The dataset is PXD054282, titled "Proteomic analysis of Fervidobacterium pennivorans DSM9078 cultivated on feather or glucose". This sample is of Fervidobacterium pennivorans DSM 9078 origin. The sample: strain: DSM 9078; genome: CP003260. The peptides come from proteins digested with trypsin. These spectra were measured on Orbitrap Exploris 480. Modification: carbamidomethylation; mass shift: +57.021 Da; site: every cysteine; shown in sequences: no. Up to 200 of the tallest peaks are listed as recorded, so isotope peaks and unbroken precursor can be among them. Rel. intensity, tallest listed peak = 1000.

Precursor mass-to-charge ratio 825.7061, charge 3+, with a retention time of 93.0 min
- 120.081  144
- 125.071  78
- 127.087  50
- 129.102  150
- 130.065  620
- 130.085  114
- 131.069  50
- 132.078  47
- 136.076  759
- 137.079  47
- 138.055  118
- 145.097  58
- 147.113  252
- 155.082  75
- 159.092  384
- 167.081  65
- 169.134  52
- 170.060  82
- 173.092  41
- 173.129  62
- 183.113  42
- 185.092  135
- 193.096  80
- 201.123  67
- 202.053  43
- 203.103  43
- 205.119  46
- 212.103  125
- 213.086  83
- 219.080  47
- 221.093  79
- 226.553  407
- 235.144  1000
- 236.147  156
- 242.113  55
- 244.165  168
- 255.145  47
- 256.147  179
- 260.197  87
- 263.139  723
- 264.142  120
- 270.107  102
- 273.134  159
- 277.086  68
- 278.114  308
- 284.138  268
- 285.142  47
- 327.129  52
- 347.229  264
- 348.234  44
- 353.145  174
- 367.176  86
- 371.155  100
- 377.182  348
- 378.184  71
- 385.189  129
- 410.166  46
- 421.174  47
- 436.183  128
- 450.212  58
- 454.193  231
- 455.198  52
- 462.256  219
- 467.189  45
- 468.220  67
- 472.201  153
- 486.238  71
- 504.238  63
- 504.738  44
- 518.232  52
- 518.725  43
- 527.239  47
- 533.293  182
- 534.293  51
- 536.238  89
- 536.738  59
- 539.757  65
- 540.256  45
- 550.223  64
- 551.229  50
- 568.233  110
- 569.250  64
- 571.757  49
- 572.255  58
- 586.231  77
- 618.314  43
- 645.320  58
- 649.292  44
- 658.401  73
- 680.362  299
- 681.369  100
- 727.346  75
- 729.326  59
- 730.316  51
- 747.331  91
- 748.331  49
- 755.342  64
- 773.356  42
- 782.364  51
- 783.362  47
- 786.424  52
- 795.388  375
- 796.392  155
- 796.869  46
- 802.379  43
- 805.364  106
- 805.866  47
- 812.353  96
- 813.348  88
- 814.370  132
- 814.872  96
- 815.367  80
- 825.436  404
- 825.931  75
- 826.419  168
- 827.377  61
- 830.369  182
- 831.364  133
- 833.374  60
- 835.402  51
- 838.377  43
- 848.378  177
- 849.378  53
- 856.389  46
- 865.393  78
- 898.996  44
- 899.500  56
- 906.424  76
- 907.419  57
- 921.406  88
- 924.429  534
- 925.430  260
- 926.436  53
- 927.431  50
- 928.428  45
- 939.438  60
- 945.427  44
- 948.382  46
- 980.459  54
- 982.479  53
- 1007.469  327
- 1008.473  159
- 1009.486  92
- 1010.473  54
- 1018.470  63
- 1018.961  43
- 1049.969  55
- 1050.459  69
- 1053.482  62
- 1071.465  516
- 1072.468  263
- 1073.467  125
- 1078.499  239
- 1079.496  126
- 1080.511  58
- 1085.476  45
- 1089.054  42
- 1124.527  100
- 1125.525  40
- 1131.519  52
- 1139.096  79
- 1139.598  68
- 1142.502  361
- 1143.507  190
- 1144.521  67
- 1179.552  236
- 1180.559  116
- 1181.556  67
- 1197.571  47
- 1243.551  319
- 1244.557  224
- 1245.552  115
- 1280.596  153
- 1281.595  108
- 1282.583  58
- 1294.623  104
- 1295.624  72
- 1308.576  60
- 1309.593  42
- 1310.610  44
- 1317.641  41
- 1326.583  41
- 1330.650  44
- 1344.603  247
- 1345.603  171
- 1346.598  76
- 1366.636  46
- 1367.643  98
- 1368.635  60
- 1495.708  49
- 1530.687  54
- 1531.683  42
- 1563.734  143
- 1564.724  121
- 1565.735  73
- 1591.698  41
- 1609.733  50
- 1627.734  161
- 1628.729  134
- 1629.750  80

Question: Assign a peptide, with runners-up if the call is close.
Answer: VYNPDGTTPWTTAM(+15.99)EDFADSLK
Reliability: 0.99

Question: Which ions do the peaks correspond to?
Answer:
- a2, 235.144
- Imm-Y, 136.076
- b2, 263.139
- y8, 924.429
- y9, 1071.465
- Imm-W, 159.092
- y7, 795.388
- y10, 1142.502
- b3, 377.182
- y9-CH4SO, 1007.469
- y11, 1243.551
- internal-YN, 278.114
- y6, 680.362
- internal-PW, 284.138
- y3, 347.229
- y9+i, 1072.468
- y8+i, 925.430
- y1, 147.113
- y12, 1344.603
- y10-CH4SO, 1078.499
- y11-CH4SO, 1179.552
- y11+i, 1244.557
- y4, 462.256
- y10+i, 1143.507
- y5, 533.293
- b8-H2O, 830.369
- internal-PW-CO, 256.147
- b8, 848.378
- y12+i, 1345.603
- y14, 1627.734
- y9-CH4SO+i, 1008.473
- a2+i, 236.147
- y7+i, 796.392
- y12-CH4SO, 1280.596
- internal-PDGTT, 472.201
- y1-H2O, 129.102
- Imm-F, 120.081
- y14-CH4SO, 1563.734
- internal-PD-CO, 185.092
- y14+i, 1628.729
- y14(2+), 814.370
- internal-TPW, 385.189
- y10-CH4SO+i, 1079.496
- internal-NP, 212.103
- y9+2i, 1073.467
- y14-CH4SO+i, 1564.724
- b2+i, 264.142
- y11-CH4SO+i, 1180.559
- y11+2i, 1245.552
- y1-NH3, 130.085
- y12-CH4SO+i, 1281.595
- y14-H2O(2+), 805.364
- internal-PDG, 270.107
- internal-PDGT, 371.155
- y6+i, 681.369
- y14(2+)+i, 814.872
- b7, 747.331
- y9(2+), 536.238
- y2, 260.197
- internal-TPW-H2O, 367.176
- internal-PD, 213.086
- y14(2+)+2i, 815.367
- y12+2i, 1346.598
- y8-H2O, 906.424
- internal-TA-H2O, 155.082
- y14-CH4SO+2i, 1565.735
- internal-TTPW, 486.238
- b3+i, 378.184
- internal-M(+15.99)E, 277.086
- internal-SL, 201.123
- y11-CH4SO+2i, 1181.556
- y10-CH4SO(2+), 539.757
- y9-CH4SO(2+), 504.238
- internal-SL-CO, 173.129
- b7-H2O, 729.326
- y9(2+)+i, 536.738
- y10(2+)+i, 572.255
- internal-TA-CO, 145.097
- y19(2+), 1049.969
- y13, 1530.687
- y8+2i, 926.436
- b8+i, 849.378
- internal-NPD, 327.129
- b10, 1131.519
- y5+i, 534.293
- y8+3i, 927.431
- y14-H2O, 1609.733
- b7+i, 748.331
- y10(2+), 571.757
- internal-AM(+15.99), 219.080
- y14-H2O(2+)+i, 805.866
- Imm-Y+i, 137.079
- internal-PW+i, 285.142
- internal-TTAM(+15.99), 421.174
- y10-CH4SO(2+)+i, 540.256
- y3+i, 348.234
- y9-CH4SO(2+)+i, 504.738
- b9, 945.427
- internal-TT, 203.103
- y13+i, 1531.683
- internal-SL-H2O, 183.113
- y12-H2O, 1326.583
- internal-TA, 173.092

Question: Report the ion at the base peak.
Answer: Assignment for m/z 235.144: a2, i.e. the first 2 residues (VY), charge 1+, minus CO.

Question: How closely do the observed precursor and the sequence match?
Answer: +0.7 ppm, based on a calculated m/z of 825.7055.